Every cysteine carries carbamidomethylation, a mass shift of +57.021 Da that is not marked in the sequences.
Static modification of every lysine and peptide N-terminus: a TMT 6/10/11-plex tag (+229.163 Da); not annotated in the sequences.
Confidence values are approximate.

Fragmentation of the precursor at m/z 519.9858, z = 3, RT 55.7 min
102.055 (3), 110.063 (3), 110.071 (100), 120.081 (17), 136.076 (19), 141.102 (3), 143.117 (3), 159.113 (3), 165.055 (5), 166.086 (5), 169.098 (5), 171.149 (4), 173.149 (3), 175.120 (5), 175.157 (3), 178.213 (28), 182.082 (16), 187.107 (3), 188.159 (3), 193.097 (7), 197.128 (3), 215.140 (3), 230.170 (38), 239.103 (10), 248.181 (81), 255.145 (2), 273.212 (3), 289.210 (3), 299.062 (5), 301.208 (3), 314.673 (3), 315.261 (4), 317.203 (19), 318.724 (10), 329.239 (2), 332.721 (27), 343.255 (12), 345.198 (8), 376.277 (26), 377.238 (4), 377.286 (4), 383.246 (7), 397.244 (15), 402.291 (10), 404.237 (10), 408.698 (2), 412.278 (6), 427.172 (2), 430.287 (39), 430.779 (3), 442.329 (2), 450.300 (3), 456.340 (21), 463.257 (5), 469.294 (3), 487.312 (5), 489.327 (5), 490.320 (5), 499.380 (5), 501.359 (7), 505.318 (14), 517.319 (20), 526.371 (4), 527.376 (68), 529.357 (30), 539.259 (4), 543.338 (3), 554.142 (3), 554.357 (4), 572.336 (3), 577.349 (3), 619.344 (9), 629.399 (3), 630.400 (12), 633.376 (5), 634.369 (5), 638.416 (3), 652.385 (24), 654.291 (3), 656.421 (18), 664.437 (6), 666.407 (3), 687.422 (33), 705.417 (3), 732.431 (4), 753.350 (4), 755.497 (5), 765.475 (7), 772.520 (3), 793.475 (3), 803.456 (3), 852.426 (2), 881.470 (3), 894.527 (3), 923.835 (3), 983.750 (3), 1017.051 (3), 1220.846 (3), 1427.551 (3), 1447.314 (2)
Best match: LLAHEIFEK (very high)
Modified residues: only the fixed ones
Mass error: +1.5 ppm
Order not fixed by the main ion series: none
Fragment annotation:
mz,ion
102.055,imm. E
110.071,imm. H
120.081,imm. F
230.170,whole tag
315.261,a1
332.721,b4^2+
343.255,b1
376.277,y1
383.246,y4^2+
397.244,b5^2+
456.340,b2
487.312,y2-H2O
499.380,a3
505.318,y2
527.376,b3
652.385,y3
664.437,b4
765.475,y4
793.475,b5
894.527,y5

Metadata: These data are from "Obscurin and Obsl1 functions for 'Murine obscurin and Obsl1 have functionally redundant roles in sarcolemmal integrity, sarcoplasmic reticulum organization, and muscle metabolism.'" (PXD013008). Species of origin: Mus musculus. Experimental condition: run type: fraction series; material: soleus muscle. Digest: trypsin. Instrument: LTQ Orbitrap Elite (fragmentation by HCD).